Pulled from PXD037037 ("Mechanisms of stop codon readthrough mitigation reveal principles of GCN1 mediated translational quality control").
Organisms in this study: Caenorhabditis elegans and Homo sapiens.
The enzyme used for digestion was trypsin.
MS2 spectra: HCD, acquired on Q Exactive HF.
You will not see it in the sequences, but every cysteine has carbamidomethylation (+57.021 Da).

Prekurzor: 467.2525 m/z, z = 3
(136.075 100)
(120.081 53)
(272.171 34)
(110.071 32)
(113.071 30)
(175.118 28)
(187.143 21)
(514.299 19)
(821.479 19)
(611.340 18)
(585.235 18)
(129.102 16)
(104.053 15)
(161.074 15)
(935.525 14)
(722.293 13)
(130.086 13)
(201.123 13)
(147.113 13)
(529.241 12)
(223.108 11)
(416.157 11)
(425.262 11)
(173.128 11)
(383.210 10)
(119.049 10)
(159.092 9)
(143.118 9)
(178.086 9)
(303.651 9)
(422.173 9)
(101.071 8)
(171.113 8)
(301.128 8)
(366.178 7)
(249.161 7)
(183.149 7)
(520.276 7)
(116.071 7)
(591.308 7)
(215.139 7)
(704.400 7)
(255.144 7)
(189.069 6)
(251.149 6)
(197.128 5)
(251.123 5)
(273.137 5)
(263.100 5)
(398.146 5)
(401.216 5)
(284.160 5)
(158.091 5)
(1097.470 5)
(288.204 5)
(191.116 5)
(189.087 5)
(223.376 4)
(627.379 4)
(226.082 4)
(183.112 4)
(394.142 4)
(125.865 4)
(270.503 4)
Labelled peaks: {"136.075": "immonium Y", "110.071": "immonium H", "175.118": "y1", "821.479": "y6", "611.340": "y4", "935.525": "y7", "223.108": "a2", "425.262": "y3", "159.092": "immonium W", "158.091": "y1-NH3", "288.204": "y2"}
Peptide call: YSTINPLWHIR
Conf.: almost certain
Chemical formula: C66H98N18O16; Precursor error: -3.7 ppm; Protein: Glycosyltransferase 8 domain-containing protein 2 (GLT8D2, Q9H1C3); Taxon: Homo sapiens; Order taken from the database: Y1-I4, P6-L7
Likely interfering peptide: HYDLNQLLEPR/3 at m/z 466.58, with y2 272.171, b2 301.128, y3 401.216, b3 416.157, y4 514.299, b4 529.241, y5 627.379